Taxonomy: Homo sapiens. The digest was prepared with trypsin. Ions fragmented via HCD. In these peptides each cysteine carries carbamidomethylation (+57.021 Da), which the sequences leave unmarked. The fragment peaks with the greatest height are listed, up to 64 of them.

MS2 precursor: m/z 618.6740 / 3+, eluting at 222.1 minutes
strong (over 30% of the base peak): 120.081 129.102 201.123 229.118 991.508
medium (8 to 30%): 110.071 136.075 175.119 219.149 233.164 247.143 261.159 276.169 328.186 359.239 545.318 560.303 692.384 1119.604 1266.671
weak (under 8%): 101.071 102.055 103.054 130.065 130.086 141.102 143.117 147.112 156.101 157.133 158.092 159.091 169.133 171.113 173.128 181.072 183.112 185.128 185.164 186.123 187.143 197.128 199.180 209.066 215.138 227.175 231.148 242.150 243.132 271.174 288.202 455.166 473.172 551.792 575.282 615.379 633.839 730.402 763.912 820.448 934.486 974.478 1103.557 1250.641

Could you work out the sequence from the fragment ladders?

The precursor sits at m/z 618.6740 with charge 3+, so the neutral mass is 1853.000 Da.

With water plus a proton (19.018) as the starting point, the y ladder from the C-terminus reads:
y1 175.119: +156.101 = R
y2 288.202: +113.083 = L/I
y3 359.239: +71.037 = A
y4 545.318: +186.079 = W
y5 692.384: +147.066 = F
y6 820.448: +128.064 = Q
y7 934.486: +114.038 = N
y8 991.508: +57.022 = G
y9 1119.604: +128.096 = K
y10 1266.671: +147.067 = F
Intact peptide (MH+) less the final y ion: 587.34 = residues not identified by this step

Reading the b ions from the N-terminus, with a proton (1.007) as the start:
b2 229.118: +228.111 = possibly D + L/I, or E + V, or M + P
b3 328.186: +99.068 = V

b 328.186 plus y 1266.671 differs from the neutral mass plus two protons by 260.16 = possibly F + L/I

Result: [228.111]V[260.16]FKGNQFWALR, incomplete where a mass is shown. L stands for leucine or isoleucine, which have the same mass.

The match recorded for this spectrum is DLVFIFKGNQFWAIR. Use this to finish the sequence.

Gap 228.111 -> DL (228.111)
Gap 260.16 -> FI (260.152)
Whole peptide: calculated 1852.999 Da, measured 1853.000.

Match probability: 0.99
Peak annotations: 201.123 a2, 120.081 imm. F, 991.508 y8, 229.118 b2, 233.164 internal-FI-CO, 175.119 y1, 219.149 internal-VF-CO, 545.318 y4, 276.169 internal-FK, 560.303 y9++, 692.384 y5, 1266.671 y10, 247.143 internal-VF, 1119.604 y9, 359.239 y3, 261.159 internal-FI, 328.186 b3, 934.486 y7, 288.202 y2, 633.839 y10++, 820.448 y6, 974.478 y8-NH3, 159.091 imm. W, 157.133 internal-AI-CO, 158.092 y1-NH3, 185.128 internal-AI, 101.071 imm. Q, 186.123 internal-KG, 551.792 y9-NH3++, 763.912 y12++, 271.174 y2-NH3